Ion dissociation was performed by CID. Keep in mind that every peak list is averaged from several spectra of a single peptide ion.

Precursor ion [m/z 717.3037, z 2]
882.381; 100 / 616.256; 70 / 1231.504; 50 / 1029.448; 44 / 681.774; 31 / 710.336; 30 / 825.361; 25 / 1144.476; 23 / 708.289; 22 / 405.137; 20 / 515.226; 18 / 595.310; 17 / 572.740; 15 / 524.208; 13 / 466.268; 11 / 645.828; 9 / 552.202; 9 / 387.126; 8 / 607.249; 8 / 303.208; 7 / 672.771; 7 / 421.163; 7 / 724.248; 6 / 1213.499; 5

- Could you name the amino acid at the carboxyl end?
  Residue: arginine (R).

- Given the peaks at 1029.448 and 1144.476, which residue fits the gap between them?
  The match is aspartate (D): gap 115.028, residue mass 115.027.

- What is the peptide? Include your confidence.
  AMSDFGDDEYKR
Certainty: 99%

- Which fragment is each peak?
  - y2, 303.21
- y3, 466.27
- y4, 595.31
- y5, 710.34
- y6, 825.36
- y7, 882.38
- y8, 1029.45
- y8(2+), 515.23
- y9, 1144.48
- y9(2+), 572.74
- y10, 1231.50
- y10(2+), 616.26
- y11(2+), 681.77
- b4, 405.14
- b5, 552.20
- b7, 724.25
- y10-H2O, 1213.50
- y10-H2O(2+), 607.25
- y11-H2O(2+), 672.77
- b4-H2O, 387.13
- a5, 524.21
- precursor-H2O(2+), 708.29

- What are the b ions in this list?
  b4, b5 and b7.

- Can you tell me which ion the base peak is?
  m/z 882.381 is y7: the last 7 residues (GDDEYKR), charge 1+.

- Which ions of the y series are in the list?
  y2, y3, y4, y5, y6, y7, y8, y9, y10 and y11.